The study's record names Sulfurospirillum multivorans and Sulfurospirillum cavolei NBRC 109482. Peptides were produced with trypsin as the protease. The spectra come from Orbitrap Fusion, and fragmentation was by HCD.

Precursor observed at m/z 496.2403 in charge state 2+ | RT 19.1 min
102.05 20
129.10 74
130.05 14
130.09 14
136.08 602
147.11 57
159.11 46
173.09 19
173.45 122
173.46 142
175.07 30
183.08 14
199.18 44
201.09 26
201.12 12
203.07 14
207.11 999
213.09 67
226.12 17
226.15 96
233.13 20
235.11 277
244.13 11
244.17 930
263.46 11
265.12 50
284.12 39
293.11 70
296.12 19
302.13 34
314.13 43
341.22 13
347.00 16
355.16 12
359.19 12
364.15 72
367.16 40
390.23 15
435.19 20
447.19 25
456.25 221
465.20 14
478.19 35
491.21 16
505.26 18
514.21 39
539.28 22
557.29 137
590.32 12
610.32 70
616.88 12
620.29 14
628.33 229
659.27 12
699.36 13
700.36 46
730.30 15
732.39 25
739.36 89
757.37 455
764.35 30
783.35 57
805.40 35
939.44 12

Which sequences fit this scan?
AYEATPDPK
Match confidence: 99%

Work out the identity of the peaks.
102.05: immonium E
129.10: y1-H2O
130.09: y1-NH3
136.08: immonium Y
147.11: y1
173.09: int AT
183.08: int EA-H2O
201.09: int EA
207.11: a2
213.09: int PD
226.15: y2-H2O
235.11: b2
244.17: y2
265.12: int YE-CO
284.12: int EAT-H2O
293.11: int YE
296.12: int TPD-H2O
302.13: int EAT
314.13: int TPD
359.19: y3
364.15: b3
435.19: b4
456.25: y4
465.20: int YEAT
539.28: y5-H2O
557.29: y5
610.32: y6-H2O
628.33: y6
730.30: b7-H2O
739.36: y7-H2O
757.37: y7

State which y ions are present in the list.
y1, y2, y3, y4, y5, y6 and y7.

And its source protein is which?
NADH-quinone oxidoreductase subunit NuoB (CFH80_04775, A0A2D3WBK2, Sulfurospirillum cavolei), residues 91 to 99; it is shared, with other genes numbering 1.

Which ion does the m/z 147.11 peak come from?
The ion y1 gives the peak at m/z 147.11; it corresponds to the last residue (K), charge 1+.

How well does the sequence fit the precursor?
The calculated m/z comes out at 496.2402, for an error of +0.2 ppm.